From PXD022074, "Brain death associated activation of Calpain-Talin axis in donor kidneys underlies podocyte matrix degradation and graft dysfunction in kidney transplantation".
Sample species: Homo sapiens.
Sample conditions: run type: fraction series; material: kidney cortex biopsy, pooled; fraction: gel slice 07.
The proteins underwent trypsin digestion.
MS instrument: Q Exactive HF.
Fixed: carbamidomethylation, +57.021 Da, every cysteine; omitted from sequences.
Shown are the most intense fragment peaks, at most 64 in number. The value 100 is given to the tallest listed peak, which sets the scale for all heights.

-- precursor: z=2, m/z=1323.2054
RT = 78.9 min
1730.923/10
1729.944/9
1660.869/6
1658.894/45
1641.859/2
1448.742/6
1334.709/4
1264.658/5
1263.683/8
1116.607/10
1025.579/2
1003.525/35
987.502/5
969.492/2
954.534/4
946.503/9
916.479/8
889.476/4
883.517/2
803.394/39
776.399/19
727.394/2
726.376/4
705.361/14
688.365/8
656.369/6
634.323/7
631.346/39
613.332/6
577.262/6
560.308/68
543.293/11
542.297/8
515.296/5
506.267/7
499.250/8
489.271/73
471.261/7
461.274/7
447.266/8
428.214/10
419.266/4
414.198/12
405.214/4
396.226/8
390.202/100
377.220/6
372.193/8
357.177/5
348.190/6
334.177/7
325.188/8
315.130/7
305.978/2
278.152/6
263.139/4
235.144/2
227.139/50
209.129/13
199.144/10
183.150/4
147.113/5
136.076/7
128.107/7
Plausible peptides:
  [Acetyl]-LAYVAAGDLAPINAFIGGLAAQEVMK (prob. 0.90)
Mods: acetylation on the N-terminus | Molecular formula: C121H193N29O35S | Intensity explained: 87% | Bonds covered: 22 of 25 | Protein match: Ubiquitin-like modifier-activating enzyme 1 (UBA1, P22314) | Protein positions: 386-411 | Measured neutral mass: 2644.396 Da | Order taken from the database: L1-A2, P11-N13
Peaks accounted for:
1730.923/10 "?"
1729.944/9 "y(17)"
1660.869/6 "?"
1658.894/45 "y(16)"
1641.859/2 "y(16)-NH3"
1448.742/6 "?"
1334.709/4 "y(13)"
1264.658/5 "?"
1263.683/8 "y(12)"
1116.607/10 "y(11)"
1025.579/2 "?"
1003.525/35 "y(10)"
987.502/5 "?"
969.492/2 "?"
954.534/4 "?"
946.503/9 "y(9)"
916.479/8 "b(9)"
889.476/4 "y(8)"
883.517/2 "?"
803.394/39 "b(8)"
776.399/19 "y(7)"
727.394/2 "?"
726.376/4 "?"
705.361/14 "y(6)"
688.365/8 "b(7)"
656.369/6 "?"
634.323/7 "y(5)"
631.346/39 "b(6)"
613.332/6 "b(6)-H2O"
577.262/6 "?"
560.308/68 "b(5)"
543.293/11 "int. PINAF"
542.297/8 "b(5)-H2O"
515.296/5 "?"
506.267/7 "y(4)"
499.250/8 "?"
489.271/73 "b(4)"
471.261/7 "b(4)-H2O"
461.274/7 "a(4)"
447.266/8 "?"
428.214/10 "int. AQEV"
419.266/4 "?"
414.198/12 "?"
405.214/4 "int. AYVA"
396.226/8 "int. APIN"
390.202/100 "b(3)"
377.220/6 "y(3)"
372.193/8 "b(3)-H2O"
357.177/5 "int. QEV"
348.190/6 "?"
334.177/7 "int. AYV"
325.188/8 "int. PIN"
315.130/7 "int. AAGD"
305.978/2 "?"
278.152/6 "y(2)"
263.139/4 "int. YV"
235.144/2 "int. YV-CO"
227.139/50 "b(2)"
209.129/13 "b(2)-H2O"
199.144/10 "a(2)"
183.150/4 "?"
147.113/5 "y(1)"
136.076/7 "immonium Y"
128.107/7 "a(1)"